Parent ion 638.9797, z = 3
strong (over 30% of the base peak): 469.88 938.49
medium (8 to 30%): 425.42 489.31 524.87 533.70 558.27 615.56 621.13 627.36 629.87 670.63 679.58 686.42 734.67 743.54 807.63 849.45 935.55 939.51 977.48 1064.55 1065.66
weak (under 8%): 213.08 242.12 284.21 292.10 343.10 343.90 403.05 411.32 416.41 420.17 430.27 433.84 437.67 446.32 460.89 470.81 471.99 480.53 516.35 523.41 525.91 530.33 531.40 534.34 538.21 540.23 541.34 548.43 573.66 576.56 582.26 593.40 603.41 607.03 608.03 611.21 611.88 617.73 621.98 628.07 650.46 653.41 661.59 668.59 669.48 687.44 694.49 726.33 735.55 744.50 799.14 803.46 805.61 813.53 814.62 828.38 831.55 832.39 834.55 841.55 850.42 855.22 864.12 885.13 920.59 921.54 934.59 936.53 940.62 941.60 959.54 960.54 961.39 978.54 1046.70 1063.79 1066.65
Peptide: STLQQQYQPM(+15.99)TFDAIK
Reliability: confident, 99%
Modified residues: oxidation on M10; Theoretical neutral mass: 1913.9193 Da; Mass error: -1.1 ppm; Cleavages seen: 9 of 15; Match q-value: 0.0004; Organism: Butyrivibrio fibrisolvens
Peaks accounted for:
b3-H2O: 284.21
b7²⁺: 425.42
b4: 430.27
y4: 446.32
y8²⁺: 469.88
b8²⁺: 489.31
y9-H2O²⁺: 524.87
y9²⁺: 533.70
b5: 558.27
y5: 593.40
y10²⁺: 615.56
y11²⁺: 679.58
b6: 686.42
b6 13C: 687.44
y6: 694.49
y12²⁺: 743.54
y13²⁺: 807.63
b7-NH3: 832.39
b7: 849.45
b7 13C: 850.42
y8: 938.49
y8 13C: 939.51
b8: 977.48
b8 13C: 978.54

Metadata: Seven gut bacterial species were grown in YCFA medium with wheat straw fiber or fructose as single cultures, pairwise cultures and four-member consortia to test how community partners reshape each species' proteome. Cell pellets and culture supernatants were profiled by GeLC-MS/MS or fractionated shotgun proteomics. The protein sample was treated with trypsin for digestion. For these spectra the fragmentation method was CID. MS2 resolution: low (0.5 m/z tolerance).